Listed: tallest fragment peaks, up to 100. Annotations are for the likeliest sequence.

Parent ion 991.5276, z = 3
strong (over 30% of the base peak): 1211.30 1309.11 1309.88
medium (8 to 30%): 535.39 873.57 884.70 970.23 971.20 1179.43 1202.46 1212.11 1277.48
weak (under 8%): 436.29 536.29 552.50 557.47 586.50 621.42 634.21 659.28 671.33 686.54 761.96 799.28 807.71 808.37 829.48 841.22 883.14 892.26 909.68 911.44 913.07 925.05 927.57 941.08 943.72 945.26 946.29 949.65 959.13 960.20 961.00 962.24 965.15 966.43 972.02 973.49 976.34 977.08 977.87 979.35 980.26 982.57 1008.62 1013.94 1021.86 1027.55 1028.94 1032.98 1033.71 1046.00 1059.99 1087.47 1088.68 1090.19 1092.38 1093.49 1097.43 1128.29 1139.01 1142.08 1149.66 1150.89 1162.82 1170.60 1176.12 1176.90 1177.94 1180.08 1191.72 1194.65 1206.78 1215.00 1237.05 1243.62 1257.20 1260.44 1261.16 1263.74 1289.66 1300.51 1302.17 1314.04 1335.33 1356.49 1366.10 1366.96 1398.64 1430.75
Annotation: 535.39 b6-NH3; 536.29 b6-NH3 M+1; 873.57 y24³⁺; 884.70 y16²⁺; 941.08 y17²⁺; 1202.46 y22-H2O²⁺ or y22-NH3²⁺; 1211.30 y22²⁺; 1309.11 y24²⁺
Best hit: LGANPVPMQIAIGAEEDFKGVVDLITM(+15.99)K, 90%
Modified residues: oxidation on M27 | Calculated monoisotopic mass: 2971.5399 Da | Precursor mass error: +7.1 ppm | Matched intensity: 30% | Bonds covered: 4 of 27 | Precursor neutral mass: 2971.561 Da | Order not shown by the fragments: L1-N4, P5-V6, P7-A11, G13-K28

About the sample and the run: Organisms in this study: Bathymodiolus thermophilus and Bathymodiolus azoricus. Sample conditions: material: gill tissue. The digestion used trypsin. Fragment m/z values are accurate only to about 0.5.